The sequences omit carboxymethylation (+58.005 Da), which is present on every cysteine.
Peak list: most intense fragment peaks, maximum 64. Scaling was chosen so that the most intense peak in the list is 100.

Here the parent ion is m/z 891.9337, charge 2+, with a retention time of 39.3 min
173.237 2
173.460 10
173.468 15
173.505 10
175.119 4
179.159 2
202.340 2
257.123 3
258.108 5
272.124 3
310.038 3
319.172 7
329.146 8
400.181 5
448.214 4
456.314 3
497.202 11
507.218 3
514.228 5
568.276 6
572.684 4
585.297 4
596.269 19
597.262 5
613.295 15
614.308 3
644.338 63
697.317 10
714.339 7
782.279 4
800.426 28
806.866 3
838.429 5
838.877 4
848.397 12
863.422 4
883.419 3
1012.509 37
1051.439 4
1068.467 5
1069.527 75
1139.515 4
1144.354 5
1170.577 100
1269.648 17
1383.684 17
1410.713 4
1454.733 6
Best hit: GAEAANVTGPDGVPVEGSR
Match confidence: 0.99
Modified residues: none; Chemical formula: C73H119N23O29; Precursor error: -0.9 ppm; Explained intensity: 79%; Backbone bonds with an ion: 13 of 18
Identified fragments: 1170.577 (y12), 1069.527 (y11), 644.338 (y6), 1012.509 (y10), 800.426 (y8), 596.269 (b7-NH3), 1269.648 (y13), 1383.684 (y14), 613.295 (b7), 497.202 (b6-NH3), 697.317 (b8-NH3), 329.146 (b4), 714.339 (b8), 319.172 (y3), 1454.733 (y15), 400.181 (b5), 258.108 (b3), 514.228 (b6), 448.214 (y4), 585.297 (a7), 175.119 (y1), 863.422 (y18²⁺), 883.419 (precursor-NH3²⁺), 272.124 (AEA internal), 257.123 (AAN internal)

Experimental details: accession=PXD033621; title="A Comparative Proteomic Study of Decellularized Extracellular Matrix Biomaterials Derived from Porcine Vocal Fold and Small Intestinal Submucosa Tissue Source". The sample derives from Sus scrofa. Enzyme: trypsin. Measurements were performed with Orbitrap Fusion as the instrument.